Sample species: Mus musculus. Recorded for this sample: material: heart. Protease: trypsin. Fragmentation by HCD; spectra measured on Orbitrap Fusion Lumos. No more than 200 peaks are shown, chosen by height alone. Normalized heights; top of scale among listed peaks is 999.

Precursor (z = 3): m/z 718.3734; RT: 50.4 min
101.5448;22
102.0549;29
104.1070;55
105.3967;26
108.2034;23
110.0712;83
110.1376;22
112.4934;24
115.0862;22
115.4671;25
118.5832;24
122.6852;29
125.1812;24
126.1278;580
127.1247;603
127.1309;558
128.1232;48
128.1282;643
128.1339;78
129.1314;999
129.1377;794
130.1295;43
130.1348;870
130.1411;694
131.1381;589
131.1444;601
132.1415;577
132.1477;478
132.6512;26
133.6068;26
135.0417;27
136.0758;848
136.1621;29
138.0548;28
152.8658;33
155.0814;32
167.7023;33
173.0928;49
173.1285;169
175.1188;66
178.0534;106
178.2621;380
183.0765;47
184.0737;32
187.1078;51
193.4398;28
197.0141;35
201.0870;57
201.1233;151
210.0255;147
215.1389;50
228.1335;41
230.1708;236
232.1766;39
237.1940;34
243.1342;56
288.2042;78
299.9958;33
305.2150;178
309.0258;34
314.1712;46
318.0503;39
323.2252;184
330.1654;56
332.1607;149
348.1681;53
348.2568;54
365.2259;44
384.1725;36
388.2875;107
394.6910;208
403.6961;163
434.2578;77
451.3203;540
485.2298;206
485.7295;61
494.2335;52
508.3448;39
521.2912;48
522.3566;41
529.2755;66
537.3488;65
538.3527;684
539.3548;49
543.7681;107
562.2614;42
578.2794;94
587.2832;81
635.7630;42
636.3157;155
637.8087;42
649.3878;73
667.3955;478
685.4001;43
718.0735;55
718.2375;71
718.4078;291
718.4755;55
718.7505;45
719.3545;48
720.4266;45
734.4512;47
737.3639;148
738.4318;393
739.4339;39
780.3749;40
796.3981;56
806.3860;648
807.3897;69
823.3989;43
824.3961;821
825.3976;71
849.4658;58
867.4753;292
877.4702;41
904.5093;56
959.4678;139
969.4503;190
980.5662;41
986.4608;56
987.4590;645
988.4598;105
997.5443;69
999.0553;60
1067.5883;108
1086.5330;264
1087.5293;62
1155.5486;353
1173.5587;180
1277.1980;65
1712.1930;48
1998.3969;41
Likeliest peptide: [TMTpro]-ESDTSYVSLEAESK[TMTpro] [very high]
Elemental formula: C80[13C]14H151N17[15N]4O35; Calculated monoisotopic mass: 2152.1033 Da; Intensity explained: 77%; Species: Mus musculus; Order taken from the database: none
Ion assignments:
* 102.05 = imm. E
* 126.13 = reporter ion
* 127.12 = reporter ion
* 127.13 = reporter ion
* 128.12 = reporter ion
* 128.13 = reporter ion
* 128.13 = reporter ion
* 129.13 = reporter ion
* 129.14 = reporter ion
* 130.13 = reporter ion
* 130.13 = reporter ion
* 130.14 = reporter ion
* 131.14 = reporter ion
* 131.14 = reporter ion
* 132.14 = reporter ion
* 132.15 = reporter ion
* 136.08 = imm. Y
* 173.09 = EA-CO internal
* 173.13 = SL-CO internal
* 183.08 = EA-H2O internal
* 187.11 = VS internal
* 201.09 = EA internal
* 201.12 = SL internal
* 215.14 = LE-CO internal
* 243.13 = LE internal
* 305.22 = tag ion
* 314.17 = LEA internal
* 330.17 = SLE internal
* 434.26 = b1
* 451.32 = y1
* 521.29 = b2
* 538.35 = y2
* 539.35 = y2+i
* 636.32 = b3
* 649.39 = y3-H2O
* 667.40 = y3
* 720.43 = y4-H2O
* 737.36 = b4
* 738.43 = y4
* 739.43 = y4+i
* 796.40 = a5
* 806.39 = b5-H2O
* 807.39 = b5-H2O+i
* 824.40 = b5
* 825.40 = b5+i
* 849.47 = y5-H2O
* 867.48 = y5
* 959.47 = a6
* 969.45 = b6-H2O
* 980.57 = y6
* 987.46 = b6
* 988.46 = b6+i
* 1067.59 = y7
* 1086.53 = b7
* 1087.53 = b7+i
* 1155.55 = b8-H2O
* 1173.56 = b8